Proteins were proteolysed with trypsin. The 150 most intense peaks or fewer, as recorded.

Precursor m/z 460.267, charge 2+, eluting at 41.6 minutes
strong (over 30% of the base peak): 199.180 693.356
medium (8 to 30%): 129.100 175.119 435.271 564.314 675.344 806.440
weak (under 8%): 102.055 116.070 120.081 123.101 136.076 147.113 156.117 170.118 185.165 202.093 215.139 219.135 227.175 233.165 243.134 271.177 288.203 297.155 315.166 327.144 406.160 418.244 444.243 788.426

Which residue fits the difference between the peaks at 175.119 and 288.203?
Gap: 113.084 | Match: leucine or isoleucine (L/I) | Residue mass: 113.084

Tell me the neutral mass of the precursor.
918.519 Da [(m/z − 1.00728) × 2].

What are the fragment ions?
175.119 y_1
288.203 y_2
435.271 y_3
564.314 y_4
693.356 y_5
806.440 y_6
227.175 b_2
271.177 y_2-NH3
418.244 y_3-NH3
675.344 y_5-H2O
788.426 y_6-H2O
199.180 a_2
215.139 IE-CO internal
243.134 IE internal
406.160 EEF internal
102.055 immonium E
120.081 immonium F

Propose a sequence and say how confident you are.
LIEEFLR, 99%